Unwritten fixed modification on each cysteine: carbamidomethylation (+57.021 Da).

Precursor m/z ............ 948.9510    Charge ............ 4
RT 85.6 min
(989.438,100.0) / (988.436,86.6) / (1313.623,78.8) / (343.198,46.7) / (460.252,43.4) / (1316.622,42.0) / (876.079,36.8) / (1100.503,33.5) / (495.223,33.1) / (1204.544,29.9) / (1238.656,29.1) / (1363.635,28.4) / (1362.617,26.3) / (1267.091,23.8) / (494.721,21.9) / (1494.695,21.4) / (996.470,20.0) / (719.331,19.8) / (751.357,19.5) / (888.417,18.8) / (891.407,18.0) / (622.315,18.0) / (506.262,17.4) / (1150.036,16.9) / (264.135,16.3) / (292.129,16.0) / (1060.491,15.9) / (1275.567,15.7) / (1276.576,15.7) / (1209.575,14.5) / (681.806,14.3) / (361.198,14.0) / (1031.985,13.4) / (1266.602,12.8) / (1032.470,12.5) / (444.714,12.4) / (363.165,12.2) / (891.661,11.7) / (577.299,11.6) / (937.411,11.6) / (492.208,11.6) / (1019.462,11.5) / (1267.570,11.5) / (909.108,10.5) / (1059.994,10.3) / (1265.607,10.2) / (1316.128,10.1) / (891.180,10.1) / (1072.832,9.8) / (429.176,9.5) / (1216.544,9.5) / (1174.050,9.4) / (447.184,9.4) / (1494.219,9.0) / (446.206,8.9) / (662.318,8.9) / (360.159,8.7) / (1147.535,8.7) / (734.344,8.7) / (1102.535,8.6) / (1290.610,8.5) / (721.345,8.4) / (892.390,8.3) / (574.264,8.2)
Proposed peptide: TLQYATQFDVPVMVHEEDLTLSAGGAMHEGTTSTR
Est. probability: 0.99
Runners-up: none close
Protein match: Dihydroorotase (pyrC, Q1D6L8) | Position in protein: 169-203 | Organism: Myxococcus xanthus | Residues whose order the peaks leave open: T1-Q3, T6-Q7, F8-D9, P11-M13, E16-L21, G25-A26, G30-R35
What each peak is: 343.198 -> b3, 363.165 -> int(QYA), 444.714 -> y8 2+, 492.208 -> int(TQFD), 495.223 -> int(VHEE), 506.262 -> b4, 574.264 -> y11 2+, 577.299 -> b5, 622.315 -> y6, 681.806 -> y14 2+, 734.344 -> y7-NH3, 751.357 -> y7, 876.079 -> y25 3+, 888.417 -> y8, 909.108 -> y26 3+, 996.470 -> y28 3+, 1019.462 -> y9, 1031.985 -> y20 2+, 1072.832 -> y30 3+, 1100.503 -> y21 2+, 1147.535 -> y11, 1150.036 -> y22 2+, 1204.544 -> y12, 1275.567 -> y13, 1276.576 -> y13 isotope, 1313.623 -> y25 2+, 1362.617 -> y14, 1494.219 -> y28 2+

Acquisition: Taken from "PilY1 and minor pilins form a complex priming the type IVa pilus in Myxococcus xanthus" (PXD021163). The sample is from Myxococcus xanthus DK 1622. The study asks how PilY1 and four minor pilins contribute to type IVa pilus extension in Myxococcus xanthus. Label-free proteomics was used on whole-cell extracts of cells grown on CTT agar and on pull-downs of tagged PilY1.3 or PilW3 against tagged GFP controls, to find interaction partners within the pilus machine. The sample: strain: DK1622 derivative. The protein sample was treated with trypsin for digestion. Spectrometer: Q Exactive.